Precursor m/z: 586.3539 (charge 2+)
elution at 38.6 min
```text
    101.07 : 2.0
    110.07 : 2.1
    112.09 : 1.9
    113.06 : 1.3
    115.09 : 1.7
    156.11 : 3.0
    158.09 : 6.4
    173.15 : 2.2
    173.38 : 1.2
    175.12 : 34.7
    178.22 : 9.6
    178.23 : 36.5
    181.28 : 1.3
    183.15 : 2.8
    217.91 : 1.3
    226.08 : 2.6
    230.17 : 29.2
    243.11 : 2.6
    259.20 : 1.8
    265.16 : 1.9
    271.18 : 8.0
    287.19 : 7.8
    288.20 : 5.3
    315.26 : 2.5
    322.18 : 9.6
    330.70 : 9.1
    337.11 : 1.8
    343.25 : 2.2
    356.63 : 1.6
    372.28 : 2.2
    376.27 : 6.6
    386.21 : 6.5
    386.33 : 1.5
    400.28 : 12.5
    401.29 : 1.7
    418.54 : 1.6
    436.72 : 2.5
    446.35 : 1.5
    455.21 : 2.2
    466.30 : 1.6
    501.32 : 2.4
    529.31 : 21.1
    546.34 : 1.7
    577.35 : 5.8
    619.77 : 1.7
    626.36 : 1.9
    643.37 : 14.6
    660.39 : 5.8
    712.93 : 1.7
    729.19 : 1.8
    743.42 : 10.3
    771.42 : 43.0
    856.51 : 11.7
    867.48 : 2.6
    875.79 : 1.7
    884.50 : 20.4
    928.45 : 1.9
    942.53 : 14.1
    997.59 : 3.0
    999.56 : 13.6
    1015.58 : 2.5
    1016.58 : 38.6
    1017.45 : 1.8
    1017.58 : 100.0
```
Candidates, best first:
* (+229.16)-GLENQLLR, 99%
Mods: a TMT 6/10/11-plex tag on the N-terminus
Elemental formula: C48[13C]4H91N14[15N]O15
Calculated mass: 1170.6924 Da
Error: +0.8 ppm
Matched intensity: 45%
Bond coverage: 7 of 7
From protein: Dynein, axonemal, heavy chain 8 (Dnah8, F1MAM6)
Position in protein: 3824-3831
Organism: Rattus norvegicus
Annotated peaks:
```text
    101.07 : 2.0 <imm. Q>
    110.07 : 2.1 <?>
    112.09 : 1.9 <imm. R-NH3>
    113.06 : 1.3 <?>
    115.09 : 1.7 <?>
    156.11 : 3.0 <?>
    158.09 : 6.4 <y1-NH3>
    173.15 : 2.2 <?>
    173.38 : 1.2 <?>
    175.12 : 34.7 <y1>
    178.22 : 9.6 <?>
    178.23 : 36.5 <?>
    181.28 : 1.3 <?>
    183.15 : 2.8 <?>
    217.91 : 1.3 <?>
    226.08 : 2.6 <?>
    230.17 : 29.2 <whole tag>
    243.11 : 2.6 <?>
    259.20 : 1.8 <a1>
    265.16 : 1.9 <?>
    271.18 : 8.0 <y2-NH3>
    287.19 : 7.8 <b1>
    288.20 : 5.3 <y2>
    315.26 : 2.5 <?>
    322.18 : 9.6 <?>
    330.70 : 9.1 <?>
    337.11 : 1.8 <?>
    343.25 : 2.2 <?>
    356.63 : 1.6 <?>
    372.28 : 2.2 <a2>
    376.27 : 6.6 <?>
    386.21 : 6.5 <?>
    386.33 : 1.5 <?>
    400.28 : 12.5 <b2>
    401.29 : 1.7 <y3>
    418.54 : 1.6 <?>
    436.72 : 2.5 <?>
    446.35 : 1.5 <?>
    455.21 : 2.2 <?>
    466.30 : 1.6 <?>
    501.32 : 2.4 <a3>
    529.31 : 21.1 <b3>
    546.34 : 1.7 <?>
    577.35 : 5.8 <precursor-H2O++>
    619.77 : 1.7 <?>
    626.36 : 1.9 <y5-NH3>
    643.37 : 14.6 <b4>
    660.39 : 5.8 <?>
    712.93 : 1.7 <?>
    729.19 : 1.8 <?>
    743.42 : 10.3 <a5>
    771.42 : 43.0 <b5>
    856.51 : 11.7 <a6>
    867.48 : 2.6 <b6-NH3>
    875.79 : 1.7 <?>
    884.50 : 20.4 <b6>
    928.45 : 1.9 <?>
    942.53 : 14.1 <?>
    997.59 : 3.0 <b7>
    999.56 : 13.6 <?>
    1015.58 : 2.5 <?>
    1016.58 : 38.6 <?>
    1017.45 : 1.8 <?>
    1017.58 : 100.0 <?>
```

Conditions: The sample comes from Rattus norvegicus. Heated tissue or blood lysates processed with modified SP3, trypsin digestion, TMT10 labelling; shotgun LC-MS/MS on Q Exactive and Orbitrap Fusion Lumos. The peptides come from proteins digested with trypsin. Frag. method: HCD.